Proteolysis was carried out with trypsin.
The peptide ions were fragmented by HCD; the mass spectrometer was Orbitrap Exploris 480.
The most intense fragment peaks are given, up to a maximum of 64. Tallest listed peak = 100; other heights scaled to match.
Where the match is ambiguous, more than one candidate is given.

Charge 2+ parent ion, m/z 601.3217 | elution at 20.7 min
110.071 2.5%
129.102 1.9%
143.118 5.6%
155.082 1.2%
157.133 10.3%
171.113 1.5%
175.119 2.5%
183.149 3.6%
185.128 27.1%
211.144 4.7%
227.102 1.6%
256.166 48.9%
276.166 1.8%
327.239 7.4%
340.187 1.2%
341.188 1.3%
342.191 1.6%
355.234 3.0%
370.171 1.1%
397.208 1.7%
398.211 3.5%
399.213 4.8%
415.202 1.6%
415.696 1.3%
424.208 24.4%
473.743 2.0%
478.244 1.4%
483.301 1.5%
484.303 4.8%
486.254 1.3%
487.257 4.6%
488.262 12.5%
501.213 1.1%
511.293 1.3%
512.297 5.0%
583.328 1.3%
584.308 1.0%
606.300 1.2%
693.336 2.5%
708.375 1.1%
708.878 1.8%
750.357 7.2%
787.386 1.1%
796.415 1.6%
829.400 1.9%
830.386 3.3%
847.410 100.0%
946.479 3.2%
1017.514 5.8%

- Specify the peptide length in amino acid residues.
  Number of residues: 12.

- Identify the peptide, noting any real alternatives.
  ALAVPGSQMTAR
Estimated probability: 0.99

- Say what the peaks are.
  y8 847.410; b3 256.166; b2 185.128; y8 2+ 424.208; a2 157.133; a4 327.239; y7 750.357; y10 1017.514; internal AV-CO 143.118; y8-NH3 830.386; y9 946.479; b4 355.234; y6 693.336; y1 175.119; y9 2+ 473.743; y8-H2O 829.400; y8-H2O 2+ 415.202; internal AV 171.113; y4 478.244; y8-NH3 2+ 415.696; internal PG 155.082; y5 606.300; internal PGSQM 501.213; internal PGSQ 370.171